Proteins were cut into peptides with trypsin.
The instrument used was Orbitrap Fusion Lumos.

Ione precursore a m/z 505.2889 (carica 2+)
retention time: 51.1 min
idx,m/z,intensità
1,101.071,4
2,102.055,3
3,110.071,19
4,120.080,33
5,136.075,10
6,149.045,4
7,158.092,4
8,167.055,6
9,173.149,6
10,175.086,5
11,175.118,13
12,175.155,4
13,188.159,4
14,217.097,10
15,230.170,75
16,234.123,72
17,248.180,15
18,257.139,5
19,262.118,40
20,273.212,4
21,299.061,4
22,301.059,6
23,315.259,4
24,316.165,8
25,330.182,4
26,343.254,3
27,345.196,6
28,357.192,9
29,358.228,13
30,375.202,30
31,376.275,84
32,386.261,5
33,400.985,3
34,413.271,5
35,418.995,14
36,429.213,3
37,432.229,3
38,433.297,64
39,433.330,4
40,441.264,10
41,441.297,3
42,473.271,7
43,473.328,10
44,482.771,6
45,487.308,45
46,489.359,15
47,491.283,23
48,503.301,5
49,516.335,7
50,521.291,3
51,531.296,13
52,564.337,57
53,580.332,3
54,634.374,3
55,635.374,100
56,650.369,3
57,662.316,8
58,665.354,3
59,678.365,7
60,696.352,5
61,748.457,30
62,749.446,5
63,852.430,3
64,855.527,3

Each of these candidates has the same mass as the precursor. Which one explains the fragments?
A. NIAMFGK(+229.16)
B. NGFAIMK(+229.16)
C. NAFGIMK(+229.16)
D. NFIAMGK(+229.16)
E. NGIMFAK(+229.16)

(D)
Matched fragment ions of the b and y series: 2 for A, 1 for B, 1 for C, 7 for D and 1 for E.

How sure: 98%
Ions assigned: {"120.080": "imm(F)", "230.170": "tag ion", "234.123": "a2", "262.118": "b2", "357.192": "b3-18", "375.202": "b3", "376.275": "y1", "429.213": "b4-17", "433.297": "y2", "564.337": "y3", "635.374": "y4", "748.457": "y5"}